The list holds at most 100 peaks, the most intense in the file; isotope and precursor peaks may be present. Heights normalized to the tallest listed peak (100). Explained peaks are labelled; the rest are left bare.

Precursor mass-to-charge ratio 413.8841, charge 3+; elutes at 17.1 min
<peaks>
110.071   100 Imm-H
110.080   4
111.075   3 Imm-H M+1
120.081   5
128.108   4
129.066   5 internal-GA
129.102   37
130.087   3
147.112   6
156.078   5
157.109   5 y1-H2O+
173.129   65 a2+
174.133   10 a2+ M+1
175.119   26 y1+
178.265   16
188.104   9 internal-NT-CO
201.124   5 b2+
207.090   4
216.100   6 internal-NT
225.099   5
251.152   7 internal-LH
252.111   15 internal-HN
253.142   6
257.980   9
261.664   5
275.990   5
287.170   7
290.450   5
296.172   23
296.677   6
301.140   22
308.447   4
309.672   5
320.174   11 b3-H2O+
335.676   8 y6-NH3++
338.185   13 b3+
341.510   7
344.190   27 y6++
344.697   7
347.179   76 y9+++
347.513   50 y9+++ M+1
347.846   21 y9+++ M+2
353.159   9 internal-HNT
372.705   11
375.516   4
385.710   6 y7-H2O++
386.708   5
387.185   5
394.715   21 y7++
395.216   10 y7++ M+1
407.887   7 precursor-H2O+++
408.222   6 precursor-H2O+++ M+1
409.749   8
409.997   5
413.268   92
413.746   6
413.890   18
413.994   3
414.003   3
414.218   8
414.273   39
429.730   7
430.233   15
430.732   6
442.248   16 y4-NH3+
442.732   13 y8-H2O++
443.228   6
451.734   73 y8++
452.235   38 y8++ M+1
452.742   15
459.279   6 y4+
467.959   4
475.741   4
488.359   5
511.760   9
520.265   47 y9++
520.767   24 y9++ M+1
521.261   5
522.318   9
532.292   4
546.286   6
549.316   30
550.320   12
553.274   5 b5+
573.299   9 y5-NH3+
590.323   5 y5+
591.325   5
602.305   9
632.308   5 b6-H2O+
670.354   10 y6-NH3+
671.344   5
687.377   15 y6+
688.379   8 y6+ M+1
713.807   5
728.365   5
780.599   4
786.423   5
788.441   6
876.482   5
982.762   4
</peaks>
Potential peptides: {"SLHNTPMGARR": "99%"}
Mods: none | Monoisotopic mass: 1238.6302 Da | Precursor error: +0.2 ppm | Intensity explained: 57% | Bond coverage: 7 of 10 | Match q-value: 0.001 | Source protein: Activator of basal transcription 1 (ABT1, Q9ULW3) | Order not fixed by the main ion series: S1-L2, G8-R10

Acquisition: Species sampled: Homo sapiens. Proteolytic digestion was not part of the sample preparation. Tandem mass spectra were obtained by HCD.